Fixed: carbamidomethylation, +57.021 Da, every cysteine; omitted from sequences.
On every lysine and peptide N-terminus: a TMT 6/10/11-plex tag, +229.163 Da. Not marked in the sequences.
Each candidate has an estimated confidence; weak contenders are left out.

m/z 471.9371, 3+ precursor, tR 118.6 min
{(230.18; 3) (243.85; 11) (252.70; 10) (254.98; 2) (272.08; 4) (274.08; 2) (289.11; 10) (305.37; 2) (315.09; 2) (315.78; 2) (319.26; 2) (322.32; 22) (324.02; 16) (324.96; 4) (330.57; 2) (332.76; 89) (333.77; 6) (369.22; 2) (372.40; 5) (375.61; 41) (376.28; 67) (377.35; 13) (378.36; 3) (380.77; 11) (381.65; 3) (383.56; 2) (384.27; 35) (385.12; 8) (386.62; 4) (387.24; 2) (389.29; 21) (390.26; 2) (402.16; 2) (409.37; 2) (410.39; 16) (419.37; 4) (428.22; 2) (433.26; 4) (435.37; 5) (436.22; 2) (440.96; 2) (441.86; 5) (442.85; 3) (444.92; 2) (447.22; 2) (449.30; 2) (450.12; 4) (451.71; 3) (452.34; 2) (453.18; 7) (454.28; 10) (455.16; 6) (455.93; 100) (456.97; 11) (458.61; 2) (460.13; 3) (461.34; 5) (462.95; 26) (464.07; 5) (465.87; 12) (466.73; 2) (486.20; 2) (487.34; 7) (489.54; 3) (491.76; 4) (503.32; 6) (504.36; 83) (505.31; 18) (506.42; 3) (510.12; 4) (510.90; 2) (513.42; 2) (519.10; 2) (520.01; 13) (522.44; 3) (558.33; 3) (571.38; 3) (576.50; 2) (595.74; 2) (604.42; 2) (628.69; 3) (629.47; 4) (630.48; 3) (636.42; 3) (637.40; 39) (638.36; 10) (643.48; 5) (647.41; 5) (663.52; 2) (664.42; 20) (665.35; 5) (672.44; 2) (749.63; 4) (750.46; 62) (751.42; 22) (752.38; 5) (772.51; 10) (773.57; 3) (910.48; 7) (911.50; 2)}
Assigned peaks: 252.70 y2++ | 332.76 y3++ | 375.61 b4++ | 376.28 y1 | 389.29 y4++ | 455.93 b5++ | 487.34 y2-NH3 | 504.36 y2 | 505.31 y2 isotope | 520.01 b6++ | 637.40 b3 | 638.36 b3 isotope | 647.41 y3-NH3 | 664.42 y3 | 665.35 y3 isotope | 750.46 b4 | 751.42 b4 isotope | 910.48 b5 | 911.50 b5 isotope
Best hit: FPYLCQK - secure
Mods: only the fixed ones; Mass error: +0.2 ppm; Share of listed intensity explained: 60%; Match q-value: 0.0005; Measured neutral mass: 1412.789 Da

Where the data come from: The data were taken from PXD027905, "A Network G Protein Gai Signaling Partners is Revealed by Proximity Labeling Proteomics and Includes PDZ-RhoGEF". The sample is from Homo sapiens. Proteins were cut into peptides with trypsin. Fragmentation was carried out by CID, with Orbitrap Fusion as the instrument. Low-resolution MS/MS; allow 0.5 m/z on fragment masses.